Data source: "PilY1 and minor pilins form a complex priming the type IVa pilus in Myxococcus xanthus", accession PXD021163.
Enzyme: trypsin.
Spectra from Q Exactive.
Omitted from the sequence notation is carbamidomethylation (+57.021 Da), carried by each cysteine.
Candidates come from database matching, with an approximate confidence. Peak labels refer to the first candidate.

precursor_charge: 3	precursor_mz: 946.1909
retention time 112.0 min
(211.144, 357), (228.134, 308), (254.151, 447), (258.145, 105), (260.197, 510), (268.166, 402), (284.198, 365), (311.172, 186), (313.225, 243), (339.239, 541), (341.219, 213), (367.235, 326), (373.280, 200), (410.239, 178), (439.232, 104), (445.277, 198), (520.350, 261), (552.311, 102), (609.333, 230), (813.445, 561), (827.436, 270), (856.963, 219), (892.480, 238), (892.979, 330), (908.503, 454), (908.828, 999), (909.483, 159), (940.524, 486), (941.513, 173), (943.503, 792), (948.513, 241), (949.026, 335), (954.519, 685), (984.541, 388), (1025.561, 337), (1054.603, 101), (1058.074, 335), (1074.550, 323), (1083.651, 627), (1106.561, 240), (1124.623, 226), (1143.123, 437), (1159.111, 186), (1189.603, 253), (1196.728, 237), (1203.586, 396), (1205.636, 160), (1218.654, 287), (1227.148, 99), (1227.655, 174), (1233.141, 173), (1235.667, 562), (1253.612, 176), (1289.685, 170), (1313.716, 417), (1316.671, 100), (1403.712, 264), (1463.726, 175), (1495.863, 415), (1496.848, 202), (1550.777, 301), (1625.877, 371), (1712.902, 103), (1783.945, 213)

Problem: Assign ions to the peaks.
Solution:
260.197 y2
373.280 y3
520.350 y4
1218.654 y10
1625.877 y14
813.445 y14(2+)
1712.902 y15
856.963 y15(2+)
1783.945 y16
892.480 y16(2+)
949.026 y17(2+)
984.541 y18(2+)
1058.074 y19(2+)
1143.123 y21(2+)
1235.667 y23(2+)
1313.716 y25(2+)
211.144 b2
268.166 b3
367.235 b4
552.311 b6
609.333 b7
940.524 b10
1159.111 b23(2+)
1227.148 y23-NH3(2+)
339.239 a4
254.151 PGV internal
311.172 PGVG internal
439.232 PGVGQ internal
892.979 y16(2+)+i
1227.655 y23-NH3(2+)+i

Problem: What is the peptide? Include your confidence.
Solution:
#1 LPGVGQGLFAIASPPGRPGTQWEFLLK | secure, 99%
Likely also present: AVGIFSLEMPADQLLMR, charge 2, m/z 945.99; its peaks: b3 228.134, b4 341.219, y8 943.503, y9 1074.550, y10 1203.586, y11 1316.671, y12 1403.712, y13 1550.777